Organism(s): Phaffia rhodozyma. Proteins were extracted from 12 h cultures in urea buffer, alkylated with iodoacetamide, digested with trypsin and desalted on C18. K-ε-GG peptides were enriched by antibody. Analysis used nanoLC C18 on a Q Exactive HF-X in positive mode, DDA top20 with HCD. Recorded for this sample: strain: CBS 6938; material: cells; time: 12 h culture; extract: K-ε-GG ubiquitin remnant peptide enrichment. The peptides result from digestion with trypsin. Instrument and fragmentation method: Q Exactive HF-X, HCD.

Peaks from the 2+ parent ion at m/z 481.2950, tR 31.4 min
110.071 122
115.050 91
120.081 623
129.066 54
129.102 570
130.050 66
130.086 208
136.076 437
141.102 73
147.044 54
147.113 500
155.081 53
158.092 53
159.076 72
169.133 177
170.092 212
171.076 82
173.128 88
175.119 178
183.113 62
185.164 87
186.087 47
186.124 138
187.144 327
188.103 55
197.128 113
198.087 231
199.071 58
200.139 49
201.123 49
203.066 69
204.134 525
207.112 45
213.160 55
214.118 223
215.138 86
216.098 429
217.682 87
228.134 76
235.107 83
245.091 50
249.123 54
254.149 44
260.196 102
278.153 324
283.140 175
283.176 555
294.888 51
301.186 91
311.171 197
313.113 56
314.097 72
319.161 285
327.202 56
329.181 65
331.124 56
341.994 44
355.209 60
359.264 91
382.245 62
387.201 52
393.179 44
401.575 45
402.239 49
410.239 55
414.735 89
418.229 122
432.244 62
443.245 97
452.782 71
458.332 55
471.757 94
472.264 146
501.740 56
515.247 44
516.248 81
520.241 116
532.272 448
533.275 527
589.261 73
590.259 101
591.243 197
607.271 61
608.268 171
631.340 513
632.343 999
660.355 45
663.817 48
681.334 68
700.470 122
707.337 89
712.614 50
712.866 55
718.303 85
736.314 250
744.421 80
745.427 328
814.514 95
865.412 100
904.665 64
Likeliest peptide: FNK(gg)VVLK
Conf.: fairly confident
PTMs: a diglycine remnant of ubiquitin on K3; Molecular formula: C45H76N12O11; Precursor mass error: -0.2 ppm; Cleavages seen: 6 of 6; Protein: 60s ribosomal protein l18 (A0A0F7SM17); Protein's organism: Phaffia rhodozyma; Precursor neutral mass: 960.575 Da
Peak identities:
y1: 147.113
y2: 260.196
y3: 359.264
y4: 458.332
y5: 700.470
y6: 814.514
y1-H2O: 129.102
y1-NH3: 130.086
b2-NH3: 245.091
F immonium: 120.081
Probable second peptide in the scan: GGTLVNVDGK, 2+, precursor 480.26. Ions: b2 115.050, y2 204.134, b3 216.098, y3 319.161, b4 329.181, y4 418.229, y5 532.272, y6 631.340, y7 744.421